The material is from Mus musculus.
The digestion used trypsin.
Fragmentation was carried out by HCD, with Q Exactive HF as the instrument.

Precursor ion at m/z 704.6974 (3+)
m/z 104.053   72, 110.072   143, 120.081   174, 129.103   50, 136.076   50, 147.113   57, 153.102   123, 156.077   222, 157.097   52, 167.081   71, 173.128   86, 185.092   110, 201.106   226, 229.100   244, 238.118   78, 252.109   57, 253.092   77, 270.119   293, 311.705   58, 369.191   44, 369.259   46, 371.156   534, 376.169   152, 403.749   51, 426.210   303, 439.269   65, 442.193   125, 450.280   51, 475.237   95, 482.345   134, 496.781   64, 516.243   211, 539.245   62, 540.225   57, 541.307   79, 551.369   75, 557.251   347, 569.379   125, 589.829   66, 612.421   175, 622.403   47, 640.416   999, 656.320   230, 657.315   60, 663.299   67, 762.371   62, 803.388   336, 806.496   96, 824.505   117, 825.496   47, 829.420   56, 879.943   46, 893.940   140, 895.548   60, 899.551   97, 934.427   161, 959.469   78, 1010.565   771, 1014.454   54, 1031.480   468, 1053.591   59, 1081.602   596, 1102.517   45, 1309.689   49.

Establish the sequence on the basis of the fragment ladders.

For the precursor at m/z 704.6974 in charge state 3+, the neutral mass is 2111.070 Da.

y series read C-terminus first; origin at water plus a proton (19.018):
y1 156.077: +137.059 = H
y2 270.119: +114.042 = N
y3 369.191: +99.072 = V
y4 426.210: +57.019 = G
y5 557.251: +131.041 = M
y6 656.320: +99.069 = V
y7 803.388: +147.068 = F
y8 934.427: +131.039 = M
y9 1031.480: +97.053 = P
y10 1102.517: +71.037 = A
Last y ion to whole peptide (MH+): 1009.56 = residues not identified by this step

b series, read from the N-terminus, beginning at a proton (1.007):
b? 369.259: +368.252 = residues not identified by this step
b? 482.345: +113.086 = L/I
b? 569.379: +87.034 = S
b? 640.416: +71.037 = A
b? 824.505: +184.089 = a gap consistent with P + S
b? 1010.565: +186.060 = a gap consistent with W, or A + D, or E + G
b? 1081.602: +71.037 = A
b? 1309.689: +228.087 = a gap consistent with M + P, or N + N

From these steps alone: (368.252 Da)LSA(184.089 Da)(186.060 Da)APMFVMGVNH. L stands for leucine or isoleucine, which have the same mass.

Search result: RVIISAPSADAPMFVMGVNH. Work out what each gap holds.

368.252 = RVI (calculated 368.254)
184.089 = PS (calculated 184.085)
186.060 = AD (calculated 186.064)
Total: 2111.066 Da calculated, 2111.070 Da from the precursor.

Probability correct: 99%
Fragment ions:
156.077  y1
270.119  y2
369.191  y3
426.210  y4
557.251  y5
656.320  y6
803.388  y7
934.427  y8
1031.480  y9
516.243  y9^2
1102.517  y10
369.259  b3
482.345  b4
569.379  b5
640.416  b6
824.505  b8
1010.565  b10
1081.602  b11
541.307  b11^2
589.829  b12^2
1309.689  b13
252.109  y2-H2O
253.092  y2-NH3
540.225  y5-NH3
1014.454  y9-NH3
120.081  b2-NH3^2
551.369  b5-H2O
622.403  b6-H2O
311.705  b6-H2O^2
806.496  b8-H2O
403.749  b8-H2O^2
439.269  b9-H2O^2
496.781  b10-H2O^2
612.421  a6
129.103  internal-GV-CO
157.097  internal-GV
167.081  internal-PS-H2O
185.092  internal-PS
201.106  internal-PM-CO
229.100  internal-PM
371.156  internal-PSAD
376.169  internal-PMF
442.193  internal-PSADA
475.237  internal-PMFV
539.245  internal-PSADAP
663.299  internal-PMFVMG
104.053  M immonium
110.072  H immonium